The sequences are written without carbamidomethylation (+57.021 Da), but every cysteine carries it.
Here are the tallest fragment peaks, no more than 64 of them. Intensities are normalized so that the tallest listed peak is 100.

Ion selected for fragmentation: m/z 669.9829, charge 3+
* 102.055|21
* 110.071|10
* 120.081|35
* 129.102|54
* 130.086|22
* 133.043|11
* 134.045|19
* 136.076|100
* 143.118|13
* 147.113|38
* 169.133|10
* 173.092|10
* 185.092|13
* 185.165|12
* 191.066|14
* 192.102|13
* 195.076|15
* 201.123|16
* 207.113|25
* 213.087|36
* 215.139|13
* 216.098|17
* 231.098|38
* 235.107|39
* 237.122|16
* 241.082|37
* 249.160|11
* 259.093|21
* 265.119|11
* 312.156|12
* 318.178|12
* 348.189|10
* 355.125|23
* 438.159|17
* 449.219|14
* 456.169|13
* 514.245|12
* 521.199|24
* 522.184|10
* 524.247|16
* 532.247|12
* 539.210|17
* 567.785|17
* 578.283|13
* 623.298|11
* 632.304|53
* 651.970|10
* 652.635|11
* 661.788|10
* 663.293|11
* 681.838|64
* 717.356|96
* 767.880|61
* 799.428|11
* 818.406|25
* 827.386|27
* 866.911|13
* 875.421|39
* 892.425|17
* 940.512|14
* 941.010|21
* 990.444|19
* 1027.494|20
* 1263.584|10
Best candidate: EENTTAVEEIGRTEMGNK
Posterior probability: 99%
Other candidates: none
Calculated mass: 2006.9215 Da | Precursor mass error: +2.7 ppm | Intensity explained: 49% | Bond coverage: 11 of 17 | Measured neutral mass: 2006.927 Da
Peak annotations:
102.055 a1
129.102 y1-H2O
130.086 y1-NH3
147.113 y1
173.092 internal-TA
216.098 internal-NT
231.098 a2
241.082 b2-H2O
259.093 b2
318.178 y3
355.125 b3-H2O
449.219 y4
456.169 b4-H2O
567.785 y10(2+)
623.298 y11-H2O(2+)
632.304 y11(2+)
681.838 y12(2+)
717.356 y13(2+)
767.880 y14(2+)
818.406 y15(2+)
866.911 y16-NH3(2+)
875.421 y16(2+)
892.425 y8

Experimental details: Sample species: Homo sapiens. The proteins had been digested by trypsin. Ions fragmented via HCD.